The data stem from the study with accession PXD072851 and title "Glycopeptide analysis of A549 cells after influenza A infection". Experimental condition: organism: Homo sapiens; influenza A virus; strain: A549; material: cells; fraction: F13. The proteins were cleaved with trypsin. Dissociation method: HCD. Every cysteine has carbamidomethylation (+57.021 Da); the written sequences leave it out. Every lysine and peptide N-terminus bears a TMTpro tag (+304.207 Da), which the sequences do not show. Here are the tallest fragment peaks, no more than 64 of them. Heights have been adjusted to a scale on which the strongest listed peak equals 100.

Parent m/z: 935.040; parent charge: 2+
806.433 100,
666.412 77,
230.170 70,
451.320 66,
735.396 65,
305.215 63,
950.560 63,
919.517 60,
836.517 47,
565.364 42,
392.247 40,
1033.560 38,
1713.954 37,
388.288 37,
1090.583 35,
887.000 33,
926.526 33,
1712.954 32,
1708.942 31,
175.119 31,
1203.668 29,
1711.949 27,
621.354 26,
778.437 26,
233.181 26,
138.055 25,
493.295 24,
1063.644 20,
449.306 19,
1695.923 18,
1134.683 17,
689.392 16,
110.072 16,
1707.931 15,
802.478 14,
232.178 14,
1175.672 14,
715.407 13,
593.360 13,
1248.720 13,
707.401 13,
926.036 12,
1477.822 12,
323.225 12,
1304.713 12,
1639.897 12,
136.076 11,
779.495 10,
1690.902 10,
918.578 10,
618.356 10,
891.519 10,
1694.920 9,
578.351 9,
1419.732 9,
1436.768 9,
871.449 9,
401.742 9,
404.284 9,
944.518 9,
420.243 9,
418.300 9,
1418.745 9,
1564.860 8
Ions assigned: y1 +K = 451.320; y2 +N = 565.364; y3 +T = 666.412; y4 +I = 779.495; y5 +G = 836.517; y6 +N = 950.560; y7 +I = 1063.644; y8 +A = 1134.683; y9 +N = 1248.720; y11 +TQ = 1477.822; b1 +S = 392.247; b2 +T = 493.295; b3 +Q = 621.354; b4 +N = 735.396; b5 +A = 806.433; b6 +I = 919.517; b7 +N = 1033.560; b8 +G = 1090.583; b9 +I = 1203.668; b10 +T = 1304.713; b11 +N = 1418.745; a3 = 593.360; a4 = 707.401; a5 = 778.437; a6 = 891.519; a9 = 1175.672; p-H2O++ = 926.036; p-NH3++ = 926.526; intact tag = 305.215
Putative peptide: STQNAINGITNK
How sure: 0.75
Lower-ranked matches: STQNAINGLTNK, 0.25
Precursor neutral mass: 1868.065 Da